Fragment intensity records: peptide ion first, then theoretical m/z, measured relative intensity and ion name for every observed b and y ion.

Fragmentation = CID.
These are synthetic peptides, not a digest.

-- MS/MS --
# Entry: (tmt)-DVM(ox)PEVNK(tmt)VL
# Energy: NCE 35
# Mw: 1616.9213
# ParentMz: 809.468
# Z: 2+
|mass|Int.|label|
|:---|:---|:---|
|345.197|41|b1|
|444.266|38|b2|
|514.321|1|y7++|
|587.839|1|y8++|
|588.428|9|y3|
|591.301|31|b3|
|637.373|1|y9++|
|688.354|1|b4|
|694.386|42|b8++|
|702.471|20|y4|
|743.921|55|b9++|
|801.540|18|y5|
|817.396|5|b5|
|916.465|7|b6|
|930.582|3|y6|
|1027.635|100|y7|
|1030.508|5|b7|
|1174.670|15|y8|
|1273.739|11|y9|

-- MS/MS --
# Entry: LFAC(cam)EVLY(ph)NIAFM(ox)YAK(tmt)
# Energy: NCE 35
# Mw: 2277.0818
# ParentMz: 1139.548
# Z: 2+
|mass|Int.|label|
|:---|:---|:---|
|376.276|41|y1|
|447.313|15|y2|
|492.228|2|b4|
|601.826|3|y8++|
|610.376|26|y3|
|621.270|5|b5|
|720.339|12|b6|
|723.341|4|y9++|
|757.412|34|y4|
|829.417|9|y11++|
|833.423|14|b7|
|893.938|14|y12++|
|904.480|72|y5|
|973.953|16|y13++|
|975.517|100|y6|
|1009.472|31|y14++|
|1076.452|56|b8|
|1083.006|15|y15++|
|1088.601|38|y7|
|1190.495|24|b9|
|1202.644|60|y8|
|1303.579|52|b10|
|1374.616|27|b11|
|1445.674|41|y9|
|1521.685|18|b12|
|1558.758|35|y10|
|1657.826|14|y11|
|1668.720|17|b13|
|1786.869|10|y12|
|1831.783|10|b14|
|1902.821|26|b15|

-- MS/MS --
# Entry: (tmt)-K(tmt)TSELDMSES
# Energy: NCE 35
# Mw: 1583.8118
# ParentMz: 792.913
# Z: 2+
|mass|Int.|label|
|:---|:---|:---|
|453.165|9|y4|
|509.321|5|b5++|
|566.834|100|b6++|
|568.192|2|y5|
|587.428|3|b1|
|632.355|23|b7++|
|675.871|27|b8++|
|688.476|1|b2|
|740.392|54|b9++|
|775.508|2|b3|
|904.550|4|b4|
|1017.634|3|b5|
|1132.661|4|b6|
|1263.702|2|b7|
|1350.734|1|b8|

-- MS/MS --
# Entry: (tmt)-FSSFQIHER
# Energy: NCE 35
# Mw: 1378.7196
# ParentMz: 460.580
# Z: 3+
|mass|Int.|label|
|:---|:---|:---|
|175.119|12|y1|
|221.114|20|y3++|
|277.656|10|y4++|
|304.162|21|y2|
|341.685|5|y5++|
|377.239|4|b1|
|415.219|7|y6++|
|441.220|100|y3|
|464.271|2|b2|
|502.251|3|y8++|
|538.790|11|b7++|
|551.303|67|b3|
|554.305|74|y4|
|603.311|20|b8++|
|682.363|20|y5|
|698.371|34|b4|
|826.430|34|b5|
|829.432|1|y6|
|939.514|9|b6|

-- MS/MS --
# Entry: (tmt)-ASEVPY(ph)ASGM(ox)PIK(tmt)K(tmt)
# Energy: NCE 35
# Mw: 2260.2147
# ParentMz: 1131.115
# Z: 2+
|mass|Int.|label|
|:---|:---|:---|
|376.276|14|y1|
|388.239|6|b2|
|517.282|53|b3|
|616.350|100|b4|
|733.534|15|y2|
|774.917|6|y9++|
|823.443|7|y10++|
|846.618|2|y3|
|872.977|6|y11++|
|937.499|2|y12++|
|943.670|59|y4|
|956.433|5|b6|
|981.015|9|y13++|
|1027.470|11|b7|
|1090.706|66|y5|
|1114.502|16|b8|
|1147.727|5|y6|
|1171.523|6|b9|
|1234.759|8|y7|
|1305.797|3|y8|
|1318.559|16|b10|
|1528.696|6|b12|
|1548.826|13|y9|
|1645.879|63|y10|
|1744.947|7|y11|
|1885.953|9|b13|
|1961.022|2|y13|

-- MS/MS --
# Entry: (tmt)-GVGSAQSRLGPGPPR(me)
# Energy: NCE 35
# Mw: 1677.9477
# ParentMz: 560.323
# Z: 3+
|mass|Int.|label|
|:---|:---|:---|
|189.135|3|y1|
|269.161|5|y5++|
|286.187|6|y2|
|287.192|5|b1|
|383.240|7|y3|
|386.260|6|b2|
|432.264|2|y8++|
|440.262|7|y4|
|443.282|4|b3|
|475.780|4|y9++|
|486.775|29|b8++|
|530.314|14|b4|
|537.314|22|y5|
|539.809|18|y10++|
|543.317|7|b9++|
|571.828|15|b10++|
|575.328|2|y11++|
|594.336|31|y6|
|601.351|13|b5|
|618.844|3|y12++|
|620.354|2|b11++|
|647.355|16|y13++|
|648.865|100|b12++|
|696.889|7|y14++|
|697.391|26|b13++|
|707.420|24|y7|
|729.409|14|b6|
|745.917|18|b14++|
|816.441|4|b7|

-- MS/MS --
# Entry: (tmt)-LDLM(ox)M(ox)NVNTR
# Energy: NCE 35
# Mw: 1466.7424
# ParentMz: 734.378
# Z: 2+
|mass|Int.|label|
|:---|:---|:---|
|276.167|2|y2|
|343.254|16|b1|
|390.210|6|y3|
|458.281|100|b2|
|489.278|5|y4|
|571.365|13|b3|
|603.321|8|y5|
|718.401|12|b4|
|750.356|4|y6|
|865.436|3|b5|
|897.392|5|y7|
|979.479|4|b6|
|1010.476|42|y8|
|1078.547|10|b7|
|1125.503|14|y9|
|1192.590|6|b8|
|1293.638|4|b9|

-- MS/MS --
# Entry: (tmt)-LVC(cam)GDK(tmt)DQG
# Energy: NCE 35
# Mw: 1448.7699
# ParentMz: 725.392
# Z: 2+
|mass|Int.|label|
|:---|:---|:---|
|343.254|14|b1|
|396.208|1|y5++|
|424.719|3|y6++|
|442.323|8|b2|
|504.735|2|y7++|
|566.333|4|b6++|
|602.353|6|b3|
|623.847|100|b7++|
|659.375|5|b4|
|676.383|36|y4|
|687.876|21|b8++|
|774.402|36|b5|
|791.410|1|y5|
|848.431|9|y6|
|1008.462|21|y7|
|1107.530|16|y8|
|1131.660|1|b6|